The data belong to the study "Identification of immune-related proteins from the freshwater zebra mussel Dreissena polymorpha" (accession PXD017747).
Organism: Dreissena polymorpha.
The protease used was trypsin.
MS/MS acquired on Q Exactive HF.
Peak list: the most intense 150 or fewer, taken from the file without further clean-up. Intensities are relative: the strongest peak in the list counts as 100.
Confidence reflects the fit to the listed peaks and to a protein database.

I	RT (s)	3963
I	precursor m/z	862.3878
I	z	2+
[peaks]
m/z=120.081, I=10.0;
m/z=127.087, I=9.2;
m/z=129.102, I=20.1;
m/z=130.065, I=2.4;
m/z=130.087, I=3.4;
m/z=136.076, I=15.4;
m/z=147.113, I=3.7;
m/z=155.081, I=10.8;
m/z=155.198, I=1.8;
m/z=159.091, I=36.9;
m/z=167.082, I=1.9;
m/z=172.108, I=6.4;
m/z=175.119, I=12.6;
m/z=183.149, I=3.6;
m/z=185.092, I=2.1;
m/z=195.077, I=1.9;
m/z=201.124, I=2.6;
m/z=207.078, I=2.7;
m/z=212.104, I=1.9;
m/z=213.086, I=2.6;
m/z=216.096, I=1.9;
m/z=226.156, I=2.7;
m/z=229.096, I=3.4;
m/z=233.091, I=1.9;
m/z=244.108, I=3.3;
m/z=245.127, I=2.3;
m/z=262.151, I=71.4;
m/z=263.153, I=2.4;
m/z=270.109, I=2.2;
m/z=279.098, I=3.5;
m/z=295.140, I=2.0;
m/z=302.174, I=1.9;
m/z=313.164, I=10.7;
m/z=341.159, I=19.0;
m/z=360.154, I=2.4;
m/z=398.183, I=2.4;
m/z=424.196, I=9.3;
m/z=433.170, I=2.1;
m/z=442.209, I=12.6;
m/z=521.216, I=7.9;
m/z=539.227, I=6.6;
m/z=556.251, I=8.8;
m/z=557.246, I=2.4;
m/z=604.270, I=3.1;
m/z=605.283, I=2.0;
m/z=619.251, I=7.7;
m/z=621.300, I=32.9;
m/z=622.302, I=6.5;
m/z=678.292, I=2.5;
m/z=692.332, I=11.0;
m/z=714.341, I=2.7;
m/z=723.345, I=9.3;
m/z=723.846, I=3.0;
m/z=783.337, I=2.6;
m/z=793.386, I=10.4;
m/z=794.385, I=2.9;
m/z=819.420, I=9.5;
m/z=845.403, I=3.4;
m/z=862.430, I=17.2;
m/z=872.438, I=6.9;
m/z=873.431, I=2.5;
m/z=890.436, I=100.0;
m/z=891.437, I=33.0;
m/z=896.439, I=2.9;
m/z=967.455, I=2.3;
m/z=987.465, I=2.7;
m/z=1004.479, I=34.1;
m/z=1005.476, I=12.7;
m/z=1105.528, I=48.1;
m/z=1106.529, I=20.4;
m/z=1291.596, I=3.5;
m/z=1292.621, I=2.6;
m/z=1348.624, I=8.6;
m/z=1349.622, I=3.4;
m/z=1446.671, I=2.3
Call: YDPGWTNPTAPFDSR - 99%
Modified residues: none; Calculated mass: 1722.7638 Da; Precursor mass error: -1.6 ppm; Backbone bonds with an ion: 11 of 14; Protein's organism: Dreissena polymorpha; Neutral mass: 1722.761 Da; Order taken from the database: Y1-D2, P11-D13
Annotated peaks: 120.081 (imm(F)); 127.087 (PG-CO internal); 136.076 (imm(Y)); 155.081 (PG internal); 159.091 (imm(W)); 175.119 (y_1); 185.092 (DP-CO internal); 212.104 (NP internal); 213.086 (DP internal); 216.096 (TN internal); 244.108 (GW internal); 245.127 (y_2-NH3); 262.151 (y_2); 263.153 (y_2 isotope); 270.109 (DPG internal); 279.098 (b_2); 341.159 (PGW internal); 360.154 (y_3-NH3); 433.170 (b_4); 442.209 (PGWT internal); 556.251 (PGWTN internal); 604.270 (y_5-NH3); 619.251 (b_5); 621.300 (y_5); 622.302 (y_5 isotope); 692.332 (y_6); 714.341 (y_13-H2O++); 723.345 (y_13++); 723.846 (y_13++ isotope); 793.386 (y_7); 794.385 (y_7 isotope); 890.436 (y_8); 891.437 (y_8 isotope); 1004.479 (y_9); 1005.476 (y_9 isotope); 1105.528 (y_10); 1106.529 (y_10 isotope); 1291.596 (y_11); 1348.624 (y_12); 1349.622 (y_12 isotope)